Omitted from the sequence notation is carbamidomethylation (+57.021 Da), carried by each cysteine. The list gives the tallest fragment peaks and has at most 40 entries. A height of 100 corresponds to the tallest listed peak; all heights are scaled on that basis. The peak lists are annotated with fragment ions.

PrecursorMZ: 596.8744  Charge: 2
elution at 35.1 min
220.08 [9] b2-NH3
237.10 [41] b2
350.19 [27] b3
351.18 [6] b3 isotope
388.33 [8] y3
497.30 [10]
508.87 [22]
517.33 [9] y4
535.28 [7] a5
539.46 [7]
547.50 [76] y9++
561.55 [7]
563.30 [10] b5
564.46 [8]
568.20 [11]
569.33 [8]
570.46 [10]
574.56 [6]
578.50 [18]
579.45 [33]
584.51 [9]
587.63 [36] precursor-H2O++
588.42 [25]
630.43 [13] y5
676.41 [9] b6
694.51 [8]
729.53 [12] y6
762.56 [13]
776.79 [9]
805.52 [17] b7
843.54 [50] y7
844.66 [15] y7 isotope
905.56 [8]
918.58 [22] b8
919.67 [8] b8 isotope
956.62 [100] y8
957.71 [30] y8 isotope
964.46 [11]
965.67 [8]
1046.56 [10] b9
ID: VHINVIEIKK (very strong, 99%)
Elemental formula: C55H97N15O14
Explained intensity: 69%
Cleavages seen: 9 of 9
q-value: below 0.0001
Protein's organism: Staphylococcus aureus
Residues the ladder does not order: none

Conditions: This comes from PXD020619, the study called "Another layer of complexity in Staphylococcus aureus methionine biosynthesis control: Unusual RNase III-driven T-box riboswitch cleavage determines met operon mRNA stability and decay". This one is from Staphylococcus aureus subsp. aureus str. Newman. Sample conditions: strain: Newman; material: cells; medium: chemically defined medium without methionine; treatment: methionine addition after methionine deprivation; dose: 10 mM methionine; time: 240 min after methionine addition; method: Orbitrap Elite, label-free. Protease for the digest: trypsin. Fragmentation method: CID. MS2 resolution: low (0.5 m/z tolerance).